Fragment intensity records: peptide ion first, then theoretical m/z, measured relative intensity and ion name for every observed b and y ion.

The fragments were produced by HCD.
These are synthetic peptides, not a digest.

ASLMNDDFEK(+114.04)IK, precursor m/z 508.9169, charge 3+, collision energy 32
BEGIN PEAKS
147.113 | 65 y1
159.076 | 40 b2
260.197 | 44 y2
272.160 | 18 b3
389.727 | 7 y5 2+
502.335 | 83 y3
561.775 | 16 y8 2+
627.295 | 24 y9 2+
631.377 | 100 y4
747.298 | 13 b7
778.446 | 72 y5
893.473 | 37 y6
1008.500 | 44 y7
1122.543 | 67 y8
1253.583 | 18 y9
END PEAKS

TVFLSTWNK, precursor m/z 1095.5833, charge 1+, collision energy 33
BEGIN PEAKS
147.113 | 6 y1
201.123 | 52 b2
261.156 | 56 y2
348.192 | 100 b3
447.235 | 46 y3
461.276 | 25 b4
548.283 | 35 y4
635.315 | 44 y5
748.399 | 18 y6
895.467 | 22 y7
END PEAKS

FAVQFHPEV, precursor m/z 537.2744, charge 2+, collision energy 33
BEGIN PEAKS
118.086 | 7 y1
219.113 | 100 b2
318.181 | 5 b3
344.182 | 67 y3
446.240 | 6 b4
481.241 | 26 y4
628.309 | 27 y5
730.367 | 5 b6
756.367 | 43 y6
855.436 | 62 y7
926.473 | 41 y8
END PEAKS

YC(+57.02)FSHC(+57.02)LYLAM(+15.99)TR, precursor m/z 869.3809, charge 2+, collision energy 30
BEGIN PEAKS
175.119 | 20 y1
276.167 | 8 y2
324.101 | 95 b2
423.202 | 18 y3
471.170 | 24 b3
494.239 | 52 y4
590.784 | 52 y9 2+
607.323 | 48 y5
634.300 | 24 y10 2+
695.261 | 34 b5
707.834 | 46 y11 2+
770.387 | 61 y6
787.849 | 43 y12 2+
855.291 | 46 b6
883.471 | 64 y7
968.375 | 34 b7
1043.501 | 100 y8
1131.439 | 29 b8
1180.560 | 43 y9
1244.523 | 19 b9
1267.592 | 38 y10
1315.560 | 15 b10
1414.661 | 20 y11
END PEAKS

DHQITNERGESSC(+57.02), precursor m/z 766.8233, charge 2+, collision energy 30
BEGIN PEAKS
179.048 | 12 y1
253.093 | 100 b2
266.081 | 6 y2
381.152 | 59 b3
494.236 | 16 b4
590.771 | 6 b10 2+
677.803 | 12 b12 2+
695.278 | 7 y6
709.310 | 34 y12 2+
938.363 | 16 y8
1039.411 | 51 y9
1152.495 | 57 y10
1280.554 | 45 y11
END PEAKS

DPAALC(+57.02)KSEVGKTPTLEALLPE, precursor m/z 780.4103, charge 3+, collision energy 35
BEGIN PEAKS
148.060 | 3 y1
213.087 | 3 b2
245.113 | 100 y2
284.124 | 8 b3
355.161 | 12 b4
358.197 | 3 y3
468.245 | 6 b5
628.276 | 3 b6
899.456 | 2 b17 2+
934.975 | 3 b18 2+
972.445 | 2 b9
991.517 | 2 b19 2+
1071.514 | 3 b10
END PEAKS

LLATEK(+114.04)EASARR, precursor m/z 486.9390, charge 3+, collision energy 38
BEGIN PEAKS
175.119 | 16 y1
227.175 | 13 b2
280.667 | 3 y5 2+
402.257 | 1 y3
466.257 | 15 y7 2+
489.289 | 1 y4
530.778 | 10 y8 2+
560.326 | 4 y5
564.798 | 2 b10 2+
581.302 | 28 y9 2+
616.821 | 100 y10 2+
673.363 | 32 y11 2+
689.369 | 3 y6
END PEAKS

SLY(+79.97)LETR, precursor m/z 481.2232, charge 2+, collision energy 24
BEGIN PEAKS
175.119 | 3 y1
201.123 | 25 b2
276.167 | 12 y2
405.209 | 9 y3
437.707 | 19 y6 2+
444.153 | 15 b3
518.293 | 21 y4
557.237 | 3 b4
761.323 | 100 y5
874.407 | 2 y6
END PEAKS

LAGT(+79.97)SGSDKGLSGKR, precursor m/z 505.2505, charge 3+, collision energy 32
BEGIN PEAKS
175.119 | 29 y1
185.128 | 82 b2
242.150 | 11 b3
309.190 | 5 y6 2+
360.235 | 11 y3
373.238 | 14 y7 2+
447.267 | 38 y4
474.267 | 7 y9 2+
502.778 | 48 y10 2+
546.294 | 100 y11 2+
560.352 | 8 y5
665.312 | 29 y13 2+
700.830 | 85 y14 2+
745.468 | 28 y7
860.495 | 9 y8
947.527 | 7 y9
1004.548 | 13 y10
1091.580 | 8 y11
END PEAKS

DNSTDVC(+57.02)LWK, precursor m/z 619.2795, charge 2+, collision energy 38
BEGIN PEAKS
147.113 | 40 y1
230.077 | 69 b2
317.109 | 8 b3
333.192 | 100 y2
418.157 | 1 b4
446.276 | 32 y3
533.184 | 1 b5
606.307 | 52 y4
705.375 | 34 y5
820.402 | 44 y6
921.450 | 21 y7
1008.482 | 19 y8
END PEAKS